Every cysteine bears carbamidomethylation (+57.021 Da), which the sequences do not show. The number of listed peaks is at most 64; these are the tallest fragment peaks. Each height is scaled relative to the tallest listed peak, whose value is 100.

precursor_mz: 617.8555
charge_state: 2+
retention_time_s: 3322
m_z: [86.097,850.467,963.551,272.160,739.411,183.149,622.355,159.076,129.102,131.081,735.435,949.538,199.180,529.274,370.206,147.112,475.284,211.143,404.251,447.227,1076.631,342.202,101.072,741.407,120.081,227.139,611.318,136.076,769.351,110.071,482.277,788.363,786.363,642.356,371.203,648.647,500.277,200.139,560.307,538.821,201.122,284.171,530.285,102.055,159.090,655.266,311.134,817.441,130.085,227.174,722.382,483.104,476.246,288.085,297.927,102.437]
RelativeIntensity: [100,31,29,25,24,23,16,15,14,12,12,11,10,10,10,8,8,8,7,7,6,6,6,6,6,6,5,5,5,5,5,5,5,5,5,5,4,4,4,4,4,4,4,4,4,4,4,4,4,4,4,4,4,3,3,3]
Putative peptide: SAILDIFAKEK, probability 0.99
Modified residues: none
Mass error: -0.4 ppm
Backbone bonds with an ion: 8 of 10
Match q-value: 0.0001
Protein match: Nephrocystin 3-like N-terminal domain-containing protein (ASPBRDRAFT_211648, A0A1L9U3L0)
Position in protein: 643-653
Order taken from the database: S1-A2, K9-E10
Marked peaks:
147.112 → y1
404.251 → y3
475.284 → y4
622.355 → y5
735.435 → y6
850.467 → y7
963.551 → y8
482.277 → y8(2+)
1076.631 → y9
538.821 → y9(2+)
159.076 → b2
272.160 → b3
500.277 → b5
129.102 → y1-H2O
130.085 → y1-NH3
131.081 → a2
199.180 → IL-CO internal
200.139 → AK internal
227.174 → IL internal
342.202 → ILD internal
476.246 → FAKE internal
86.097 → Imm-L/I
102.055 → Imm-E
120.081 → Imm-F

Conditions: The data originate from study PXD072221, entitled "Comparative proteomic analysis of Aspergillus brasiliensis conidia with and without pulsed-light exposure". The sample analysed here came from Aspergillus brasiliensis CBS 101740. Sample conditions: strain: CBS 101740; material: conidia; treatment: untreated control; dose: 0 J/cm2. Enzyme used for proteolysis: trypsin. Which instrument? Q Exactive HF.